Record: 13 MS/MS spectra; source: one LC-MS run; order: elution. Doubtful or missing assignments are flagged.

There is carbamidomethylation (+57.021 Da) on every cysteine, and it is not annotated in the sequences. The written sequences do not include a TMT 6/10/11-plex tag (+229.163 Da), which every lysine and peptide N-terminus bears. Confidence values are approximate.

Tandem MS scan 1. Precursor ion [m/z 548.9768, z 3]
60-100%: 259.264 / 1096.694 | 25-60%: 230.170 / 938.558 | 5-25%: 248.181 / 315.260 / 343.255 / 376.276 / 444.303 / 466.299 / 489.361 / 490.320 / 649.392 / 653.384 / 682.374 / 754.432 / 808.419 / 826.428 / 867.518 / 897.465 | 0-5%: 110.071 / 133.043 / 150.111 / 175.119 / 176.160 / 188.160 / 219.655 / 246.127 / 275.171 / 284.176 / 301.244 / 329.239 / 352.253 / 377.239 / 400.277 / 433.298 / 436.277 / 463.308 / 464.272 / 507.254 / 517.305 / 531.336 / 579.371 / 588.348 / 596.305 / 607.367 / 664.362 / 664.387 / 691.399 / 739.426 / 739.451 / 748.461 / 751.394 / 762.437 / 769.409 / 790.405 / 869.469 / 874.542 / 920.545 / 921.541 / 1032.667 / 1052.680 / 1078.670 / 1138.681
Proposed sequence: VHTDSGAVCLK, almost certain, 99%
Modified residues: only the fixed ones | Calculated mass: 1643.9071 Da | Bond coverage: 10 of 10 | Taxon: Bacillus subtilis
Explained peaks:
mz,ion
110.071,imm H
133.043,imm C(cam)
230.170,intact tag
275.171,b3-18(2+)
284.176,b3(2+)
301.244,a1
329.239,b1
376.276,y1
466.299,b2
489.361,y2
649.392,y3
664.362,b4-18
682.374,b4
748.461,y4
751.394,b5-18
769.409,b5
808.419,b6-18
826.428,b6
869.469,a7
897.465,b7

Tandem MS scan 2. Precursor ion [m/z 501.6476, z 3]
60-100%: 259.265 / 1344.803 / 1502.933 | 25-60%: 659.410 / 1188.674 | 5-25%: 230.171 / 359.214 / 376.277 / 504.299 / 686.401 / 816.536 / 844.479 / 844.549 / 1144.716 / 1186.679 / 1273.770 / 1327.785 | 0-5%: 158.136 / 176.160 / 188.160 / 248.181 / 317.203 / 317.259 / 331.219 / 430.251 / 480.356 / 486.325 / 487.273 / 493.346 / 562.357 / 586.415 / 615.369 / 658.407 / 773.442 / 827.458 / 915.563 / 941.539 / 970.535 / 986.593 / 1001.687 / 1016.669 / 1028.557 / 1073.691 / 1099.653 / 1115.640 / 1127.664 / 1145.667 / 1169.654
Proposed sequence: EAGKPWK, highly likely, 90%
Modified residues: only the fixed ones | Calculated mass: 1501.9225 Da | Bond coverage: 6 of 6 | Taxon: Bacillus subtilis
Explained peaks:
mz,ion
230.171,intact tag
331.219,a1
359.214,b1
376.277,y1
430.251,b2
487.273,b3
562.357,y2
659.410,y3
1016.669,y4
1073.691,y5
1127.664,b6
1502.933,precursor

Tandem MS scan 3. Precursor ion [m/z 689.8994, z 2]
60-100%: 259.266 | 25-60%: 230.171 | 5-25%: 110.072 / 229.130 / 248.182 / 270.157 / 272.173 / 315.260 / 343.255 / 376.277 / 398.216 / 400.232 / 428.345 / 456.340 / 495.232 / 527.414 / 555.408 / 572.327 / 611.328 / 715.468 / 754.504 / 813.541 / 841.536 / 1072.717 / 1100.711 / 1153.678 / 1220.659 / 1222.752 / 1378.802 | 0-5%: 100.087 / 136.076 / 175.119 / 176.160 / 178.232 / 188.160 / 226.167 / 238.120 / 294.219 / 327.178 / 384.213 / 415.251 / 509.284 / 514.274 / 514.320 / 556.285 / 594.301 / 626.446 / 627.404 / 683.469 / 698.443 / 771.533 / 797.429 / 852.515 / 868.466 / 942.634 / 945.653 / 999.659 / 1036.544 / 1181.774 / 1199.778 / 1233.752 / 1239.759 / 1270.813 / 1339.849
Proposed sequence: ITAIGTYAPSR, about even, 50%
Explained peaks:
mz,ion
136.076,imm Y
175.119,y1
230.171,intact tag
315.260,a1
343.255,b1
1036.544,y10

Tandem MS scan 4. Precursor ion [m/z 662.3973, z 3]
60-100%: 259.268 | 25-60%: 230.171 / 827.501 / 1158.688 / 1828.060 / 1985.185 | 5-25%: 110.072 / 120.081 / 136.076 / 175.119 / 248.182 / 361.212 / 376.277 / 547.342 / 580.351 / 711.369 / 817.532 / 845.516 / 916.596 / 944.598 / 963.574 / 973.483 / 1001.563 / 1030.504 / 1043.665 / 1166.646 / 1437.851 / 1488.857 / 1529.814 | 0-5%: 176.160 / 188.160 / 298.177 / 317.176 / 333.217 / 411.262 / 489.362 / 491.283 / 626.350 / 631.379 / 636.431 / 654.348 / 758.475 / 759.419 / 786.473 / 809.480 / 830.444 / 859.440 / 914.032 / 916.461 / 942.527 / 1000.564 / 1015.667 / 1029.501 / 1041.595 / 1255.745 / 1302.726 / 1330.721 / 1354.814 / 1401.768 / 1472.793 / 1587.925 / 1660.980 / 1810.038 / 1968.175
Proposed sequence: SKGNVVDPVTLIER, almost certain, 99%
Modified residues: only the fixed ones | Calculated mass: 1984.1723 Da | Bond coverage: 6 of 13 | Taxon: Bacillus subtilis
Explained peaks:
mz,ion
175.119,y1
230.171,intact tag
298.177,internal PVT
411.262,internal PVTL
631.379,y5
827.501,y7
916.596,a5
942.527,y8
944.598,b5
1015.667,a6
1041.595,y9
1043.665,b6
1158.688,b7
1255.745,b8
1354.814,b9
1437.851,b10-18
1985.185,precursor

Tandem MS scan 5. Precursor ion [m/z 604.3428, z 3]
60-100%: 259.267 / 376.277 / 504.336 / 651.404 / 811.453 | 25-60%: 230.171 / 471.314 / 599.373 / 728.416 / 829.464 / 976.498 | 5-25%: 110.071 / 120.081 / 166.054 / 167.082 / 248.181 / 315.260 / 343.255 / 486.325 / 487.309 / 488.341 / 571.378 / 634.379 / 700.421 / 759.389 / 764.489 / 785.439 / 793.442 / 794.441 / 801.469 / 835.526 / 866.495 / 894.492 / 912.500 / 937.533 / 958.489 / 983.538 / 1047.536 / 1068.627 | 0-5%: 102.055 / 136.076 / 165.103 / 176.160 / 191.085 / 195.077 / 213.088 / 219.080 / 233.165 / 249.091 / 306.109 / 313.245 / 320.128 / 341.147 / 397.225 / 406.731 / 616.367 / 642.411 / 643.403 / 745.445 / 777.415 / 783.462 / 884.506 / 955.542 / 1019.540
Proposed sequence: LQQETM(ox)ALFQK, almost certain, 99%
Modified residues: oxidation on M6 | Calculated mass: 1810.0065 Da | Bond coverage: 10 of 10 | Taxon: Bacillus subtilis
Explained peaks:
mz,ion
102.055,imm E
120.081,imm F
191.085,internal M(ox)A-28
219.080,internal M(ox)A
230.171,intact tag
249.091,internal TM(ox)
315.260,a1
320.128,internal TM(ox)A
343.255,b1
376.277,y1
471.314,b2
486.325,y2-18
487.309,y2-17
504.336,y2
571.378,a3
599.373,b3
634.379,y3-17
651.404,y3
700.421,a4
728.416,b4
764.489,y4
801.469,a5
811.453,b5-18
829.464,b5
835.526,y5
912.500,b6-64
958.489,b6-18
976.498,b6
983.538,b7-64
1019.540,a7
1047.536,b7

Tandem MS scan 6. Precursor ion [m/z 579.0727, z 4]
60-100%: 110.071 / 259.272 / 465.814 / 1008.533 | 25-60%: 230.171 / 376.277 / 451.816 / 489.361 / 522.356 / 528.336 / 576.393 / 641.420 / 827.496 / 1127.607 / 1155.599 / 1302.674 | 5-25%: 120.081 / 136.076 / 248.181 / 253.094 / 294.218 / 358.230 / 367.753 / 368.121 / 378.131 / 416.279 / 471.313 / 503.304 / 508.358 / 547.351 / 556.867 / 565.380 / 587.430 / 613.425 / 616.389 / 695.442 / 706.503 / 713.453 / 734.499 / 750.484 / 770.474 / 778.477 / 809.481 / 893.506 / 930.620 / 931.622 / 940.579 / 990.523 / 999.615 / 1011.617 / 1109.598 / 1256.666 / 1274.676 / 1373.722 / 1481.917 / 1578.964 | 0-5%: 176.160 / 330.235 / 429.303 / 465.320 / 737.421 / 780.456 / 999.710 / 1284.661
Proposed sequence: QIGIHDDFFALGGHSLK, almost certain, 99%
Modified residues: only the fixed ones | Calculated mass: 2312.2683 Da | Bond coverage: 16 of 16 | Taxon: Bacillus subtilis
Explained peaks:
mz,ion
110.071,imm H
120.081,imm F
230.171,intact tag
253.094,internal HD
330.235,a1
358.230,b1
368.121,internal HDD
376.277,y1
378.131,internal DDF
471.313,b2
489.361,y2
528.336,b3
576.393,y3
613.425,a4
641.420,b4
695.442,y4-18
713.453,y4
750.484,a5
770.474,y5
778.477,b5
809.481,y6-18
827.496,y6
893.506,b6
940.579,y7
990.523,b7-18
1008.533,b7
1011.617,y8
1127.607,a8
1155.599,b8
1274.676,a9
1284.661,b9-18
1302.674,b9

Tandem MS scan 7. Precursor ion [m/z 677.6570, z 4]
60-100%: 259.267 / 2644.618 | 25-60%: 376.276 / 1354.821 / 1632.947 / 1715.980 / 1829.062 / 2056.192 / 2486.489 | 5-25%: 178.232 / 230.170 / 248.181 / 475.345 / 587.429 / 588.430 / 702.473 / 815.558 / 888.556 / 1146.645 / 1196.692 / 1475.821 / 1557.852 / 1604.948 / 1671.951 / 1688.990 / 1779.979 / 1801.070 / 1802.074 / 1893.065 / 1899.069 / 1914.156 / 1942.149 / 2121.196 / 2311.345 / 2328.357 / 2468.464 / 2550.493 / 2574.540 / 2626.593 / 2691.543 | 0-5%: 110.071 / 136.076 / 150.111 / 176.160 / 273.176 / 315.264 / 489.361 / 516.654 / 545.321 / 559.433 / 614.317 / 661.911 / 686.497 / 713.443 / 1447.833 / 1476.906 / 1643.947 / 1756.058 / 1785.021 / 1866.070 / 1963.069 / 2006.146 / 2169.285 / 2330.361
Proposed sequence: KVSDEEKEM(ox)LLNLVK, almost certain, 99%
Modified residues: oxidation on M9 | Calculated mass: 2706.6013 Da | Bond coverage: 11 of 14 | Taxon: Bacillus subtilis
Explained peaks:
mz,ion
230.170,intact tag
376.276,y1
475.345,y2
559.433,a1
587.429,b1
588.430,y3
686.497,b2
702.473,y4
815.558,y5
888.556,b4
1146.645,b6
1604.948,a8
1632.947,b8
1715.980,b9-64
1756.058,y11-64
1779.979,b9
1829.062,b10-64
1893.065,b10
1942.149,b11-64
2006.146,b11
2056.192,b12-64
2121.196,y14
2169.285,b13-64

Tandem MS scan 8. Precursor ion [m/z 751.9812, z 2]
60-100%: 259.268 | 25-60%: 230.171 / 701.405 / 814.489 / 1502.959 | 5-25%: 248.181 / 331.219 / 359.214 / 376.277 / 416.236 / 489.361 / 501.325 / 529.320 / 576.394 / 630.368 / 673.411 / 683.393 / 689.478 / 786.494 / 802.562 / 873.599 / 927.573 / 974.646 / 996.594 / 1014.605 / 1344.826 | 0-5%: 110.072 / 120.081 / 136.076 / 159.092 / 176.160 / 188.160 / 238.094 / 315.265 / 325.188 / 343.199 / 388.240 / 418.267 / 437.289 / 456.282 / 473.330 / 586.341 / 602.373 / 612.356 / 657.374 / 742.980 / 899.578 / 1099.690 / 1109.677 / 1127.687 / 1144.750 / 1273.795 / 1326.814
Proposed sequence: EGLTAIISIK, almost certain, 99%
Modified residues: only the fixed ones | Calculated mass: 1501.9485 Da | Bond coverage: 9 of 9 | Taxon: Bacillus subtilis
Explained peaks:
mz,ion
230.171,intact tag
331.219,a1
343.199,internal GLTA
359.214,b1
376.277,y1
388.240,a2
416.236,b2
489.361,y2
501.325,a3
529.320,b3
576.394,y3
602.373,a4
612.356,b4-18
630.368,b4
673.411,a5
683.393,b5-18
689.478,y4
701.405,b5
742.980,precursor-18(2+)
786.494,a6
802.562,y5
814.489,b6
873.599,y6
899.578,a7
927.573,b7
974.646,y7
996.594,b8-18
1014.605,b8
1099.690,a9
1109.677,b9-18
1127.687,b9
1144.750,y9
1502.959,precursor

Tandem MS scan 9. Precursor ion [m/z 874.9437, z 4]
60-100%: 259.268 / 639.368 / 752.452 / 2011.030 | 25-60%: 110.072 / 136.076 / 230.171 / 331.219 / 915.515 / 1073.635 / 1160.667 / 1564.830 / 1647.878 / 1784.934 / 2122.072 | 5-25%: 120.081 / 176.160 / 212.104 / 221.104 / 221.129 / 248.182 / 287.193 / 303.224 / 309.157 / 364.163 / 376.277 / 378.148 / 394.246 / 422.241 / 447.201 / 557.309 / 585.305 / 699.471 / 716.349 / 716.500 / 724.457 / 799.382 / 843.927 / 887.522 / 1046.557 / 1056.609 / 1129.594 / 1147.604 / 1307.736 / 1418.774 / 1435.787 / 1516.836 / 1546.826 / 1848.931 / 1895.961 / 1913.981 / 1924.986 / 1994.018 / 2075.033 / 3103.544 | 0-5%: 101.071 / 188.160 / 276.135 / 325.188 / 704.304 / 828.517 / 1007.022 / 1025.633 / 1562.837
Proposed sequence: TPPNLYMTFQPEHM(ox)EQFSPMEALRK, almost certain, 99%
Modified residues: oxidation on M14 | Calculated mass: 3495.7395 Da | Bond coverage: 15 of 24 | Taxon: Bacillus subtilis
Explained peaks:
mz,ion
101.071,imm Q
110.072,imm H
120.081,imm F
136.076,imm Y
212.104,internal PN
230.171,intact tag
276.135,internal FQ
303.224,a1
309.157,internal PPN
325.188,internal PNL
331.219,b1
364.163,internal PEH
376.277,y1
422.241,internal PPNL
585.305,internal PPNLY
639.368,b4
699.471,y4-17
716.349,internal PPNLYM
716.500,y4
724.457,a5
752.452,b5
828.517,y5-17
887.522,a6
915.515,b6
1046.557,b7
1056.609,y7-17
1073.635,y7
1129.594,b8-18
1147.604,b8
1160.667,y8
1307.736,y9
1418.774,y10-17
1435.787,y10
1546.826,y11-18
1564.830,y11
1647.878,y12-64
1784.934,y13-64
1848.931,y13
1913.981,y14-64
2011.030,y15-64
2075.033,y15

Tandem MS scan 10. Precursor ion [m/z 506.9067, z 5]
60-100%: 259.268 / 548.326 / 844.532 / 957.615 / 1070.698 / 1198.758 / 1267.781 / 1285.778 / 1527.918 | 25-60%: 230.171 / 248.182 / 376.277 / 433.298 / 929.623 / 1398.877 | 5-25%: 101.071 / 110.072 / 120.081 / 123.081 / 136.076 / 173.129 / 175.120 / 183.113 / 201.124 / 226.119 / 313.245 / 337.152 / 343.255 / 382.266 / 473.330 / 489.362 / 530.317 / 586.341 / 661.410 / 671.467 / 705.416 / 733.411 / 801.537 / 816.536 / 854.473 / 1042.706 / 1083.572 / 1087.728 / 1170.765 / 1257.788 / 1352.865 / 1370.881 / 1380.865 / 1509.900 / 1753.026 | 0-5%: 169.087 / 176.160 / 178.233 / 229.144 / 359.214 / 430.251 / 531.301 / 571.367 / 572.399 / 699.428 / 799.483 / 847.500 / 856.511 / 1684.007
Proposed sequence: KQELLQSLEVGSVLDGK, almost certain, 99%
Modified residues: only the fixed ones | Calculated mass: 2529.4986 Da | Bond coverage: 11 of 16 | Taxon: Bacillus subtilis
Explained peaks:
mz,ion
101.071,imm Q
173.129,internal SL-28
183.113,internal SL-18
201.124,internal SL
230.171,intact tag
376.277,y1
433.298,y2
530.317,y3-18
531.301,y3-17
548.326,y3
661.410,y4
816.536,a3
844.532,b3
929.623,a4
957.615,b4
1042.706,a5
1070.698,b5
1170.765,a6
1198.758,b6
1267.781,b7-18
1370.881,a8
1380.865,b8-18
1398.877,b8
1509.900,b9-18
1527.918,b9
1684.007,b11
1753.026,b12-18

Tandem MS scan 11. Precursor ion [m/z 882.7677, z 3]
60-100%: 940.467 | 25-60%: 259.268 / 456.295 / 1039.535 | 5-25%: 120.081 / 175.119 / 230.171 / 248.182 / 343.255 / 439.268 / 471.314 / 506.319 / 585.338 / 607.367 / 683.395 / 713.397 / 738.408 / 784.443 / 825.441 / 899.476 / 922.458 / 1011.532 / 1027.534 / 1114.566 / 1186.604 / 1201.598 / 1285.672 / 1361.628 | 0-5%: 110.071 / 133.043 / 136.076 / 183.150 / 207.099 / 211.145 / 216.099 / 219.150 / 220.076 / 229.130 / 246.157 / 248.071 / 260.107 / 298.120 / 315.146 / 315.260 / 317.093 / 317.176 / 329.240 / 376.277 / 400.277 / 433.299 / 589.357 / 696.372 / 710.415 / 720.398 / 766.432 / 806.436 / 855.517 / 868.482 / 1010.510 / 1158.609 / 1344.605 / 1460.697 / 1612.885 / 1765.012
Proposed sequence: LYTMSDVFVCSSQWQEPLAR, almost certain, 99%
Modified residues: only the fixed ones | Calculated mass: 2645.2821 Da | Bond coverage: 18 of 19 | Taxon: Bacillus subtilis
Explained peaks:
mz,ion
120.081,imm F
133.043,imm C(cam)
136.076,imm Y
175.119,y1
183.150,internal PL-28
211.145,internal PL
216.099,internal SQ
220.076,internal CS-28
229.130,y2-17
230.171,intact tag
246.157,y2
248.071,internal CS
260.107,internal VC
315.146,internal QW
315.260,a1
343.255,b1
439.268,y4-17
456.295,y4
506.319,b2
585.338,y5
589.357,b3-18
607.367,b3
696.372,y6-17
710.415,a4
713.397,y6
720.398,b4-18
738.408,b4
825.441,b5
899.476,y7
922.458,b6-18
940.467,b6
1010.510,y8-17
1027.534,y8
1039.535,b7
1114.566,y9
1158.609,a8
1186.604,b8
1201.598,y10
1285.672,b9
1344.605,y11-17
1361.628,y11
1460.697,y12

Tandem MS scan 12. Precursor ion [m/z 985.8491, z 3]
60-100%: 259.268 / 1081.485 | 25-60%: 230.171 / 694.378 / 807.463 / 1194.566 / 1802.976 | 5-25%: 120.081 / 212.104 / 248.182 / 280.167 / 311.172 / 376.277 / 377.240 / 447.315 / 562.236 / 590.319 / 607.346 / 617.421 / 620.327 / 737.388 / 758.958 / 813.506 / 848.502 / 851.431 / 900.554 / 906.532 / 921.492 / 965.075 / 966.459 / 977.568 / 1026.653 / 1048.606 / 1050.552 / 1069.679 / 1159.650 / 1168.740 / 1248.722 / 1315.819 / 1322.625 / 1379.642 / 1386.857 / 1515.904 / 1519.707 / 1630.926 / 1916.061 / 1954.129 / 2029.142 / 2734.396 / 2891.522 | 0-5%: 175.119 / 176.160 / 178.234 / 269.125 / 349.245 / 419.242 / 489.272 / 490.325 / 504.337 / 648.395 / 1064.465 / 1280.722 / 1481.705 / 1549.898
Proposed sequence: VCTFNDDIQGTGAVSLAAVLSCAK, almost certain, 99%
Modified residues: only the fixed ones | Calculated mass: 2954.5247 Da | Bond coverage: 18 of 23 | Taxon: Bacillus subtilis
Explained peaks:
mz,ion
120.081,imm F
230.171,intact tag
376.277,y1
447.315,y2
489.272,b2
590.319,b3
607.346,y3
694.378,y4
737.388,b4
807.463,y5
851.431,b5
906.532,y6
966.459,b6
977.568,y7
1048.606,y8
1064.465,b7-17
1081.485,b7
1194.566,b8
1248.722,y10
1322.625,b9
1379.642,b10
1519.707,b12-18

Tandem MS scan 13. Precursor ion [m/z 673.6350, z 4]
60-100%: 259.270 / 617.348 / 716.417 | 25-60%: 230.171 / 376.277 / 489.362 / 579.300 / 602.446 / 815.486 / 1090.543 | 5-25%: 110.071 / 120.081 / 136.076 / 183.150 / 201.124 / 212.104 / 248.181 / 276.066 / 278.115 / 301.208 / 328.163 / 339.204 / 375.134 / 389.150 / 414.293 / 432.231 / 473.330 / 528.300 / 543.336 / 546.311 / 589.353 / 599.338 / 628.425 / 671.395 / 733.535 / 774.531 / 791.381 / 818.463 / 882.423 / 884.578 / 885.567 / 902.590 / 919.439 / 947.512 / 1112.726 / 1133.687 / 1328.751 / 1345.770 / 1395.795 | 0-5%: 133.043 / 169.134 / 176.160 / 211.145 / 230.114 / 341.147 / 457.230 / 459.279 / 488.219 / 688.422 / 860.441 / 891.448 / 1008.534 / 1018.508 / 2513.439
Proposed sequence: AASSAVVCDIVYNPIQTALLK, almost certain, 99%
Modified residues: only the fixed ones | Calculated mass: 2690.5083 Da | Bond coverage: 13 of 20 | Taxon: Bacillus subtilis
Explained peaks:
mz,ion
133.043,imm C(cam)
136.076,imm Y
183.150,internal PI-28
211.145,internal PI
212.104,internal NP
230.114,internal QT
230.171,intact tag
276.066,internal CD
278.115,internal YN
301.208,b1
339.204,internal PIQ
375.134,internal VCD
376.277,y1
389.150,internal CDI
459.279,b3
488.219,internal VCDI
489.362,y2
528.300,b4-18
546.311,b4
589.353,a5
599.338,b5-18
602.446,y3
617.348,b5
688.422,a6
716.417,b6
774.531,y5
815.486,b7
884.578,y6-18
885.567,y6-17
902.590,y6
1090.543,b9
1112.726,y8

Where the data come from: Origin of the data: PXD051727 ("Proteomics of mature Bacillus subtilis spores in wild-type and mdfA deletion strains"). The sample originates from Bacillus subtilis PY79. Conditions of this sample: strain: PY79; material: mature spores; extract: high pH reversed-phase peptide fraction; fraction: 6. Protease for the digest: trypsin. Run on Orbitrap Fusion.